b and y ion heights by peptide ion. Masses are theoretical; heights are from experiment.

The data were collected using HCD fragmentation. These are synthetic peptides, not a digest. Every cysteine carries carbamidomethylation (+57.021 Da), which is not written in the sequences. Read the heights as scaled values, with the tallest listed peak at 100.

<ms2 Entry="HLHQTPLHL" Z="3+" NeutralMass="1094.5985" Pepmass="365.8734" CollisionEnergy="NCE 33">
<mz_values>269.161 251.150 388.209 258.638 194.608 309.161 479.298 132.102 357.688 382.245 240.152 516.268 617.315 580.345 423.235 414.230 827.452</mz_values>
<intensity_values>100.0 97.0 29.0 27.0 21.0 19.0 19.0 14.0 14.0 13.0 11.0 8.0 8.0 4.0 3.0 2.0 2.0</intensity_values>
<ann>"y2" "b2" "b3" "b4 2+" "b3 2+" "b5 2+" "y4" "y1" "b6 2+" "y3" "y4 2+" "b4" "b5" "y5" "y7 2+" "b7 2+" "b7"</ann>
</ms2>

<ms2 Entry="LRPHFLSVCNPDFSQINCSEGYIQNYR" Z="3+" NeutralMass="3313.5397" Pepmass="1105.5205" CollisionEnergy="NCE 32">
<mz_values>1403.601 913.453 1224.631 580.284 718.859 1129.527 693.368 1289.558 270.192 950.557 1516.685 452.225 1042.495 1436.710 764.457 612.819 835.909 792.393 338.182 899.938 175.119 504.304 651.373 856.431 1110.588 851.489 1731.776 956.480 1644.744 426.248 661.345 555.797 1583.779 1670.811 382.732 1093.517 1878.844 1013.502 1311.597 326.190 475.782 1045.965 1230.065 1911.953</mz_values>
<intensity_values>100.0 65.0 62.0 52.0 49.0 49.0 39.0 39.0 33.0 33.0 33.0 31.0 29.0 29.0 28.0 26.0 25.0 24.0 21.0 21.0 18.0 17.0 17.0 15.0 14.0 13.0 13.0 11.0 9.0 8.0 8.0 7.0 6.0 6.0 5.0 5.0 5.0 4.0 4.0 3.0 3.0 3.0 3.0 2.0</intensity_values>
<ann>"y11" "y7" "b10" "y4" "b12 2+" "y9" "y5" "y10" "b2" "b8" "y12" "y3" "y8" "b12" "b6" "b10 2+" "b14 2+" "b13 2+" "y2" "b15 2+" "y1" "b4" "b5" "y6" "b9" "b7" "y14" "b16 2+" "y13" "b7 2+" "b11 2+" "b9 2+" "b13" "b14" "b6 2+" "b18 2+" "y15" "b17 2+" "b22 2+" "b5 2+" "b8 2+" "y17 2+" "b21 2+" "b16"</ann>
</ms2>

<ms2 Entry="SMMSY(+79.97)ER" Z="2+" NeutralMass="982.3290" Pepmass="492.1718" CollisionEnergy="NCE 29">
<mz_values>765.264 634.223 219.080 547.191 175.119 383.135 304.162</mz_values>
<intensity_values>100.0 58.0 22.0 8.0 7.0 7.0 2.0</intensity_values>
<ann>"y5" "y4" "b2" "y3" "y1" "y5 2+" "y2"</ann>
</ms2>

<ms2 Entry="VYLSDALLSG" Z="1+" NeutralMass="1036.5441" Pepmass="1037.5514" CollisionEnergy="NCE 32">
<mz_values>649.319 263.139 762.403 376.223 578.282 875.487 463.255 276.155</mz_values>
<intensity_values>100.0 84.0 42.0 38.0 20.0 10.0 8.0 7.0</intensity_values>
<ann>"b6" "b2" "b7" "b3" "b5" "b8" "b4" "y3"</ann>
</ms2>

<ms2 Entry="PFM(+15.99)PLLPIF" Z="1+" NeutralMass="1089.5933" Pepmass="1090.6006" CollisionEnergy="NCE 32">
<mz_values>392.164 602.301 715.385 376.223 245.128 489.217 489.307 699.444 812.438 925.522</mz_values>
<intensity_values>100.0 45.0 23.0 21.0 20.0 9.0 6.0 5.0 4.0 2.0</intensity_values>
<ann>"b3" "b5" "b6" "y3" "b2" "b4" "y4" "y6" "b7" "b8"</ann>
</ms2>

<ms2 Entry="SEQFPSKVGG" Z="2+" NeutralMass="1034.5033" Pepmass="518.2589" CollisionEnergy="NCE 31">
<mz_values>544.309 691.377 345.140 217.082 272.658 447.256 492.209 819.436 133.061 360.224</mz_values>
<intensity_values>100.0 40.0 34.0 29.0 15.0 14.0 10.0 9.0 8.0 6.0</intensity_values>
<ann>"y6" "y7" "b3" "b2" "y6 2+" "y5" "b4" "y8" "y2" "y4"</ann>
</ms2>

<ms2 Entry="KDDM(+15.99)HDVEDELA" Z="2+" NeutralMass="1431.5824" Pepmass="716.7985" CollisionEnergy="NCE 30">
<mz_values>615.733 551.211 203.139 672.275 1230.458 493.698 379.642 758.277 429.177 857.346 1101.415 986.388 643.250 359.156 244.129 506.192 332.182</mz_values>
<intensity_values>100.0 80.0 20.0 20.0 20.0 18.0 14.0 13.0 12.0 12.0 11.0 9.0 7.0 5.0 3.0 2.0 1.0</intensity_values>
<ann>"b10 2+" "b9 2+" "y2" "b11 2+" "b10" "b8 2+" "b6 2+" "b6" "b7 2+" "b7" "b9" "b8" "b5" "b3" "b2" "b4" "y3"</ann>
</ms2>

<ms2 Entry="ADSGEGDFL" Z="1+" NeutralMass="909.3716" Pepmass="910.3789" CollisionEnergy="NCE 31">
<mz_values>187.071 274.103 632.216 279.170 331.125 460.167 517.189</mz_values>
<intensity_values>100.0 90.0 47.0 46.0 46.0 30.0 13.0</intensity_values>
<ann>"b2" "b3" "b7" "y2" "b4" "b5" "b6"</ann>
</ms2>

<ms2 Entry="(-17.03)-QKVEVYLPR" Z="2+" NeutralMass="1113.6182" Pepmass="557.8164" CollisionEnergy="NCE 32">
<mz_values>548.319 776.430 647.388 240.134 339.203 875.499 272.172 385.256 468.245 567.314 175.119 422.234 730.377 843.461</mz_values>
<intensity_values>100.0 87.0 67.0 66.0 55.0 49.0 40.0 30.0 25.0 15.0 7.0 5.0 4.0 3.0</intensity_values>
<ann>"y4" "y6" "y5" "b2" "b3" "y7" "y2" "y3" "b4" "b5" "y1" "b7 2+" "b6" "b7"</ann>
</ms2>

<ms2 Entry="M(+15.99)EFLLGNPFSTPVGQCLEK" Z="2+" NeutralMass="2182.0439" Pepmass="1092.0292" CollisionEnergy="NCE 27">
<mz_values>1362.672 930.471 1533.737 424.154 537.238 734.350 650.322 821.386 1031.519 1118.551 1646.821 277.085 1476.715 549.270 707.343 1065.507 1265.620 1253.587 1759.905 681.840 276.155 389.239 880.456 953.990 147.113 677.329 1152.539 738.861 823.914 1449.708</mz_values>
<intensity_values>100.0 68.0 50.0 43.0 35.0 23.0 22.0 21.0 21.0 20.0 19.0 17.0 13.0 12.0 11.0 6.0 6.0 5.0 5.0 4.0 3.0 3.0 3.0 3.0 2.0 2.0 2.0 1.0 1.0 1.0</intensity_values>
<ann>"y12" "y8" "y14" "b3" "b4" "y6" "b5" "b7" "y9" "y10" "y15" "b2" "y13" "y4" "b6" "b9" "y11" "b11" "y16" "y12 2+" "y2" "y3" "y16 2+" "y17 2+" "y1" "y5" "b10" "y13 2+" "y15 2+" "b13"</ann>
</ms2>

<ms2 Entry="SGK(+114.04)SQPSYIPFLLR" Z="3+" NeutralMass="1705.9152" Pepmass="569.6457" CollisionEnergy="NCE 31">
<mz_values>645.408 323.208 949.437 921.556 602.289 758.492 548.355 401.287 786.374 387.199 475.222 1062.521 175.119 1008.588 379.750 393.691 474.231 1105.641 288.203 553.324</mz_values>
<intensity_values>100.0 28.0 21.0 10.0 9.0 9.0 8.0 5.0 5.0 4.0 4.0 4.0 3.0 3.0 2.0 2.0 2.0 2.0 1.0 1.0</intensity_values>
<ann>"y5" "y5 2+" "b8" "y7" "b5" "y6" "y4" "y3" "b7" "b3" "b8 2+" "b9" "y1" "y8" "y6 2+" "b7 2+" "b4" "y9" "y2" "y9 2+"</ann>
</ms2>

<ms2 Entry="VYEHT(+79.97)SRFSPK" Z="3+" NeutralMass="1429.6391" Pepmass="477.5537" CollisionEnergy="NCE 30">
<mz_values>666.293 244.166 520.240 263.139 147.113 361.203 721.399 584.761 331.198 902.413 594.248 529.241 392.182</mz_values>
<intensity_values>100.0 59.0 46.0 42.0 33.0 30.0 29.0 27.0 10.0 9.0 8.0 7.0 5.0</intensity_values>
<ann>"y10 2+" "y2" "y8 2+" "b2" "y1" "y6 2+" "y6" "y9 2+" "y3" "y7" "b9 2+" "b4" "b3"</ann>
</ms2>

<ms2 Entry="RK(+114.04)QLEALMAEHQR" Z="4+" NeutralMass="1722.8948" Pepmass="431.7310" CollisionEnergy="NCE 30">
<mz_values>640.316 771.357 386.182 478.243 569.279 442.724 440.236 527.305 320.662 542.764 175.119 303.178 264.156 884.441 599.306 955.478 399.246 220.622 769.432 840.469 295.485 385.219 320.698 1084.520 285.143</mz_values>
<intensity_values>100.0 88.0 66.0 51.0 44.0 41.0 40.0 38.0 26.0 26.0 20.0 20.0 18.0 18.0 10.0 10.0 9.0 7.0 6.0 6.0 4.0 4.0 3.0 3.0 2.0</intensity_values>
<ann>"y5" "y6" "y6 2+" "y8 2+" "y4" "y7 2+" "y3" "b3" "y5 2+" "y9 2+" "y1" "y2" "b3 2+" "y7" "y10 2+" "y8" "b2" "y3 2+" "b5" "b6" "y7 3+" "b5 2+" "b4 2+" "y9" "y4 2+"</ann>
</ms2>

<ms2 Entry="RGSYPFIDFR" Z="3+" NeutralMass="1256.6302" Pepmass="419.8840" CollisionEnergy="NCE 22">
<mz_values>464.225 550.298 322.187 437.214 708.346 281.143 697.367 397.713 275.653 301.162 794.420 175.119 354.677</mz_values>
<intensity_values>100.0 50.0 38.0 38.0 35.0 29.0 22.0 19.0 6.0 4.0 3.0 2.0 2.0</intensity_values>
<ann>"b4" "y4" "y2" "y3" "b6" "b5 2+" "y5" "y6 2+" "y4 2+" "b3" "y6" "y1" "b6 2+"</ann>
</ms2>